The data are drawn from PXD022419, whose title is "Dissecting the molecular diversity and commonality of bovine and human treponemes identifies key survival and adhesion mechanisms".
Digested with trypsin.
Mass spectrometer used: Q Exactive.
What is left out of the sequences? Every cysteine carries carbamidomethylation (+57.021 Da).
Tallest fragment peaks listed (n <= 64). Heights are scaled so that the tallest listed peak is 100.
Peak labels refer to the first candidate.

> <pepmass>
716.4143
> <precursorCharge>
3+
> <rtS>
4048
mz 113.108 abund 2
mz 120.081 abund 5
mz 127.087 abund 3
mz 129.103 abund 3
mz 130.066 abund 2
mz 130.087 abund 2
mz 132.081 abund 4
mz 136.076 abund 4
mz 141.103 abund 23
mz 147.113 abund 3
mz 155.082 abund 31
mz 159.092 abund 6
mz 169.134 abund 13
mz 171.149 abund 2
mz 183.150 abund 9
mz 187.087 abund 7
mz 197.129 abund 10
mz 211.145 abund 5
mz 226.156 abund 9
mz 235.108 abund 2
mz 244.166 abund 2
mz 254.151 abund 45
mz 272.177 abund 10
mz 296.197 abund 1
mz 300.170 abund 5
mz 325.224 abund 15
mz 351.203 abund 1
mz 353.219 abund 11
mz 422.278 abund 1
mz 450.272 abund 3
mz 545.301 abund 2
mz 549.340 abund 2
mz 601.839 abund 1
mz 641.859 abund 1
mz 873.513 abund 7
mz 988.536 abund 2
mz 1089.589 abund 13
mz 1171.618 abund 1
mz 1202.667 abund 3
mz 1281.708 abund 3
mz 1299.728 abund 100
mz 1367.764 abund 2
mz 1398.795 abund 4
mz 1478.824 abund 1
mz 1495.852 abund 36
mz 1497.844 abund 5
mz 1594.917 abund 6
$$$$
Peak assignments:
147.113,y_1 +K
873.513,y_7
988.536,y_8 +D
1089.589,y_9 +T
545.301,y_9^2
1202.667,y_10 +I
601.839,y_10^2
1299.728,y_11 +P
1398.795,y_12 +V
1495.852,y_13 +P
1594.917,y_14 +V
300.170,b_2 +LW
129.103,y_1-18
130.087,y_1-17
1281.708,y_11-18
641.859,y_11-17^2
1478.824,y_13-17
272.177,a_2
127.087,int(PG-28)
155.082,int(PG)
169.134,int(VP-28)
183.150,int(PI-28)
197.129,int(VP)
211.145,int(PI)
254.151,int(PGV)
296.197,int(VVP)
353.219,int(PGVV)
450.272,int(PGVVP)
549.340,int(PGVVPV)
159.092,W immonium
Likeliest peptide: LWPGVVPVPITDSIREQLK
Chance of being right: 99%
Chemical formula: C100H163N25O27
Explained intensity: 80%
Bonds covered: 10 of 18
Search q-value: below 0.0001
Protein match: Do family serine endopeptidase (FUT82_02860, A0A0B7GXS8)
Position in protein: 408-426